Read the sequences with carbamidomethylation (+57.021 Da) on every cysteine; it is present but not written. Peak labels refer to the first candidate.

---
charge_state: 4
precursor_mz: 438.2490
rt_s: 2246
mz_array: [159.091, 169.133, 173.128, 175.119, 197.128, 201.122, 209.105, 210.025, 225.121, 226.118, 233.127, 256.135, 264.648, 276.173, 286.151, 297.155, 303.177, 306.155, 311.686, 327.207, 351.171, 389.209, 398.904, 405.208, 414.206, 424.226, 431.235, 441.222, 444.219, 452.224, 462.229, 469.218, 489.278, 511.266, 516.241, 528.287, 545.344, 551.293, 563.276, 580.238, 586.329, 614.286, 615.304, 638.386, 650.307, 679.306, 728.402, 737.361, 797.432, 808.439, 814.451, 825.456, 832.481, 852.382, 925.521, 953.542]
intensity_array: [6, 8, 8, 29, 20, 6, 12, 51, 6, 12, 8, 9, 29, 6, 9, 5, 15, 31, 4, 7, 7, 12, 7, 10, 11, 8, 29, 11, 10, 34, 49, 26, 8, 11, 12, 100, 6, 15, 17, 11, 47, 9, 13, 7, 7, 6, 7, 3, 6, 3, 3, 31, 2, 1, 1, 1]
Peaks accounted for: 175.119: y1 +R, 303.177: y2 +Q, 431.235: y3 +Q, 528.287: y4 +P, 264.648: y4++, 728.402: y6 +SL, 825.456: y7 +P, 953.542: y8 +K, 452.224: b4, 551.293: b5 +V, 797.432: b7 +VF, 925.521: b8 +K, 286.151: y2-NH3, 414.206: y3-NH3, 511.266: y4-NH3, 256.135: y4-NH3++, 226.118: b2-H2O, 297.155: b3-H2O, 424.226: a4, 173.128: SL-CO internal, 201.122: SL internal, 209.105: AH internal
Interpretation: DKAHVVFKPSLPQQR (0.99)
PTMs: none
Molecular formula: C79H128N24O21
Precursor mass error: -1.0 ppm
From protein: Inter-alpha-trypsin inhibitor heavy chain H2 (LOC106576198, A0A1S3N022)
Protein's organism: Salmo salar
Neutral mass: 1748.967 Da
Order taken from the database: D1-H4, V6-F7, S10-L11

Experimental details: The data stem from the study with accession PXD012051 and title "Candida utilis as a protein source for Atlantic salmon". Sampled organism(s): Salmo salar. The sample: material: blood plasma. The proteins had been digested by trypsin. The peptides were measured on Q Exactive.